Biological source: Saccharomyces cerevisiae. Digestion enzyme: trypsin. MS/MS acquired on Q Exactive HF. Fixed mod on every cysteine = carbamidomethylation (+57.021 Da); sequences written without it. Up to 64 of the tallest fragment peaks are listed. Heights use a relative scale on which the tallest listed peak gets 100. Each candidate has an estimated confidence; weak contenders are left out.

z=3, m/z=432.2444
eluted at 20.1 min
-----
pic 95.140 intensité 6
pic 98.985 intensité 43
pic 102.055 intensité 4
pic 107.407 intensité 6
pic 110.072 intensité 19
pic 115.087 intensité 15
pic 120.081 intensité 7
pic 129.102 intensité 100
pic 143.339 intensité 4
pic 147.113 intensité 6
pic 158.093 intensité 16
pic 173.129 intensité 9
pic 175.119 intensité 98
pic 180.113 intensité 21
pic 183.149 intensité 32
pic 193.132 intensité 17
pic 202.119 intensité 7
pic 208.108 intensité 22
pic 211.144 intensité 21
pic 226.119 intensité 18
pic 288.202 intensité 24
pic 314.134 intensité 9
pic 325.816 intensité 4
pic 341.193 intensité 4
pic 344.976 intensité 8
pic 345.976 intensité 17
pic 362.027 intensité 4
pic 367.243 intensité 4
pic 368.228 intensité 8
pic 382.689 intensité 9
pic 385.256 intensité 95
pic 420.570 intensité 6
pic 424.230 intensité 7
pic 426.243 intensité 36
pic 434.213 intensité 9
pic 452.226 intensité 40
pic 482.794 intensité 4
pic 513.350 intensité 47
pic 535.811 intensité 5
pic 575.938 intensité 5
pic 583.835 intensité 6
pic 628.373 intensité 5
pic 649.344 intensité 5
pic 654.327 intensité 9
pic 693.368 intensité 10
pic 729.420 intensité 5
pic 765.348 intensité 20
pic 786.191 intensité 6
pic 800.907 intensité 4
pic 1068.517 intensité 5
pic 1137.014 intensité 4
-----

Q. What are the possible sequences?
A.
1) QPSRPTDKPLR - 0.99

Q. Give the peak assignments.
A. y1-NH3 158.093; y1 175.119; PL-CO internal 183.149; y3(2+) 193.132; b2-H2O 208.108; PL internal 211.144; b2 226.119; y2 288.202; PTD internal 314.134; PSR internal 341.193; y3-H2O 367.243; y3-NH3 368.228; b7-H2O(2+) 382.689; y3 385.256; p-H2O(3+) 426.243; b4-NH3 452.226; y4 513.350; y10(2+) 583.835; y5 628.373; b6-H2O 649.344; y6 729.420; b7-NH3 765.348

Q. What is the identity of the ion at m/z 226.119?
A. At m/z 226.119 the ion is b2, which denotes the first 2 residues (QP), charge 1+.

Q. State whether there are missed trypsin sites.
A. Count: 0.